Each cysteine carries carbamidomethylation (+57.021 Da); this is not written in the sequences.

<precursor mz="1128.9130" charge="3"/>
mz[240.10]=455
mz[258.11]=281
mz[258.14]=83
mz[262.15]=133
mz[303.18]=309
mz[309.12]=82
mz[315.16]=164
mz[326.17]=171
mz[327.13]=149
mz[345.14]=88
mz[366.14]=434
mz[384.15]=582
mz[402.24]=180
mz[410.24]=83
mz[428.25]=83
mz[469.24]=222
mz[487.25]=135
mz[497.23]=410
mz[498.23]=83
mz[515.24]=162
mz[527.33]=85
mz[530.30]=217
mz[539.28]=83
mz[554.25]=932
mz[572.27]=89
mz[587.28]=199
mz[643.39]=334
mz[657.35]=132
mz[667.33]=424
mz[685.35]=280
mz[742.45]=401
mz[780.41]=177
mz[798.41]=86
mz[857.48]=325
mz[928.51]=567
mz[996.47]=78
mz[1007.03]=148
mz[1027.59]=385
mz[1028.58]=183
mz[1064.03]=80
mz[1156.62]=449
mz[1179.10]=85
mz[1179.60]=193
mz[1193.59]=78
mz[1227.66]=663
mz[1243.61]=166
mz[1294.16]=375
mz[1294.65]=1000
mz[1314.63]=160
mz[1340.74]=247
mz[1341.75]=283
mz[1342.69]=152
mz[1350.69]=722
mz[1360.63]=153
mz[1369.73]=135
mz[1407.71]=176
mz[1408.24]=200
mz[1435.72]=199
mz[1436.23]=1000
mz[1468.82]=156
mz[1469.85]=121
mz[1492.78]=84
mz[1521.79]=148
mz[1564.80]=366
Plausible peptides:
1. EQSGLGIITEVMDADDIEKIAEVADVLQVGAR (prob. 99%)
PTMs: none; Calculated mass: 3383.7130 Da; Matched intensity: 64%; Cleavages seen: 21 of 31; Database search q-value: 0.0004; Measured neutral mass: 3383.717 Da; Residues whose order the peaks leave open: E1-Q2, G4-L5, V11-M12, D13-E18, G30-R32
Assignments: b6-18 554.25, y25^2+ 1350.69, y12 1227.66, b4-18 384.15, y9 928.51, b2-18 240.10, y11 1156.62, b7-18 667.33, b5-18 497.23, y7 742.45, y10 1027.59, y24^2+ 1294.16, y6 643.39, y8 857.48, y3 303.18, b2 258.11, b7 685.35, y13 1340.74, y5 530.30, y27^2+ 1435.72, y22^2+ isotope 1179.60, y4 402.24, b8-18 780.41, y23^2+ 1243.61, internal SGLG 315.16, b5 515.24, y14 1468.82, b3-18 327.13, a5 487.25, a7 657.35, b6 572.27, b3 345.14, y22^2+ 1179.10, internal EK 258.14, b5-17 498.23, y20^2+ 1064.03

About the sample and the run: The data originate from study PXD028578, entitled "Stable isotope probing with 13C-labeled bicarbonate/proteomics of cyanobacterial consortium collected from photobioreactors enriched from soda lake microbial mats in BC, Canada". This sample is of Phormidium sp. OSCR origin. Recorded for this sample: material: cell pellet; treatment: 13C-bicarbonate (2% 13C); setting: stirred photobioreactor, 16:8 h light:dark. The peptides result from digestion with trypsin. MS/MS on Q Exactive, fragmentation by HCD.